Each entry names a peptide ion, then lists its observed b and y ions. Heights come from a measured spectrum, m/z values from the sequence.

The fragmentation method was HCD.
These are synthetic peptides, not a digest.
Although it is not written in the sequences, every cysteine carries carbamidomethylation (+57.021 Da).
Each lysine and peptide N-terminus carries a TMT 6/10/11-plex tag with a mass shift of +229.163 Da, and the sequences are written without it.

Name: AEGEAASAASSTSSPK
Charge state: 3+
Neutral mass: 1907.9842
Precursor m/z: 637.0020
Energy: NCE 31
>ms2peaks
[237.168, 7.00] "y2++"
[280.684, 3.00] "y3++"
[374.724, 1.00] "y5++"
[376.276, 16.00] "y1"
[473.328, 100.00] "y2"
[560.361, 37.99] "y3"
[616.314, 14.00] "b4"
[647.393, 48.00] "y4"
[687.351, 17.00] "b5"
[748.440, 21.00] "y5"
[758.388, 22.00] "b6"
[835.472, 13.00] "y6"
[845.420, 16.00] "b7"
[916.457, 14.00] "b8"
[922.504, 12.00] "y7"
[987.494, 15.00] "b9"
[993.541, 3.00] "y8"
[1074.526, 8.00] "b10"

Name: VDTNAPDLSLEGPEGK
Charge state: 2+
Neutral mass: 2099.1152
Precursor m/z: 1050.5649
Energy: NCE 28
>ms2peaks
[329.239, 34.01] "b1"
[376.276, 16.00] "y1"
[433.297, 60.99] "y2"
[444.266, 83.98] "b2"
[545.313, 20.00] "b3"
[562.340, 5.00] "y3"
[685.872, 4.00] "y11++"
[716.414, 100.00] "y5"
[730.393, 99.02] "b5"
[827.446, 6.00] "b6"
[845.457, 28.00] "y6"
[886.449, 1.00] "y15++"
[942.473, 58.98] "b7"
[958.541, 14.00] "y7"
[1045.573, 23.00] "y8"
[1055.557, 18.01] "b8"
[1142.589, 11.00] "b9"
[1158.657, 37.99] "y9"
[1255.673, 8.00] "b10"
[1273.684, 2.00] "y10"
[1370.736, 37.01] "y11"
[1384.716, 22.00] "b11"
[1441.774, 12.00] "y12"
[1555.817, 3.00] "y13"
[1656.864, 7.00] "y14"
[1667.833, 4.00] "b14"
[1724.854, 1.00] "b15"
[1771.891, 2.00] "y15"

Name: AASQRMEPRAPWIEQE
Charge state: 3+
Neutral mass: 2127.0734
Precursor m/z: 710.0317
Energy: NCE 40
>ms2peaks
[148.060, 36.50] "y1"
[276.119, 19.04] "y2"
[301.207, 42.85] "b1"
[372.222, 41.26] "b5++"
[437.742, 9.52] "b6++"
[459.276, 38.09] "b3"
[502.263, 100.00] "b7++"
[550.790, 15.87] "b8++"
[587.335, 30.15] "b4"
[628.840, 28.56] "b9++"
[712.885, 12.70] "b11++"
[805.925, 15.87] "b12++"
[1003.519, 19.04] "b7"
[1125.569, 57.13] "y9"
[1385.652, 11.11] "y11"

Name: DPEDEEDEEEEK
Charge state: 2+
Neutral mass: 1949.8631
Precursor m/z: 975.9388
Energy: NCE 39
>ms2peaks
[345.197, 100.00] "b1"
[376.276, 27.00] "y1"
[442.250, 2.00] "b2"
[505.318, 16.00] "y2"
[571.292, 9.00] "b3"
[634.361, 14.00] "y3"
[686.319, 27.00] "b4"
[763.404, 11.00] "y4"
[815.362, 5.00] "b5"
[892.446, 17.00] "y5"
[944.405, 5.00] "b6"
[1007.473, 7.00] "y6"
[1059.432, 12.00] "b7"
[1136.516, 4.00] "y7"
[1188.474, 6.00] "b8"
[1265.558, 11.00] "y8"
[1317.517, 5.00] "b9"
[1380.585, 5.00] "y9"
[1446.559, 2.00] "b10"
[1575.602, 3.00] "b11"
[1606.681, 13.00] "y11"

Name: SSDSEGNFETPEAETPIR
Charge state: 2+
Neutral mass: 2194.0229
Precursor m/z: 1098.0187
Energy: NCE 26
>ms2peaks
[175.119, 14.00] "y1"
[317.202, 13.00] "b1"
[385.256, 13.00] "y3"
[404.234, 5.00] "b2"
[486.303, 45.00] "y4"
[519.261, 100.00] "b3"
[606.293, 7.00] "b4"
[615.346, 3.00] "y5"
[686.383, 27.00] "y6"
[735.336, 31.01] "b5"
[792.357, 6.00] "b6"
[906.400, 12.00] "b7"
[912.479, 37.01] "y8"
[1013.526, 27.00] "y9"
[1053.469, 10.00] "b8"
[1142.569, 12.00] "y10"
[1182.511, 25.00] "b9"
[1283.559, 24.00] "b10"
[1289.637, 5.00] "y11"
[1460.702, 5.00] "y13"
[1509.654, 6.00] "b12"
[1676.776, 10.00] "y15"

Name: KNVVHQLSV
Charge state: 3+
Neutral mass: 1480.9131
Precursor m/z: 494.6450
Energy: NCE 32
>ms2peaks
[118.086, 2.00] "y1"
[205.118, 10.00] "y2"
[318.202, 1.00] "y3"
[351.239, 1.00] "b2++"
[400.773, 10.00] "b3++"
[450.308, 37.01] "b4++"
[518.837, 100.00] "b5++"
[582.866, 37.01] "b6++"
[639.408, 4.00] "b7++"
[800.539, 2.00] "b3"
[899.608, 4.00] "b4"

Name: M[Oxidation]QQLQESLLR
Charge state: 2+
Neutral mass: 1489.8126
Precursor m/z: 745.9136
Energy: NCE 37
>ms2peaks
[175.119, 100.00] "y1"
[288.203, 11.00] "y2"
[377.206, 9.00] "b1"
[401.287, 8.00] "y3"
[488.319, 60.99] "y4"
[505.264, 6.00] "b2"
[617.362, 14.00] "y5"
[633.323, 16.00] "b3"
[745.420, 33.01] "y6"
[746.407, 34.01] "b4"
[858.504, 27.00] "y7"
[874.465, 5.00] "b5"
[986.563, 26.00] "y8"
[1003.508, 4.00] "b6"
[1090.540, 6.00] "b7"
[1114.621, 40.99] "y9"
[1316.708, 2.00] "b9"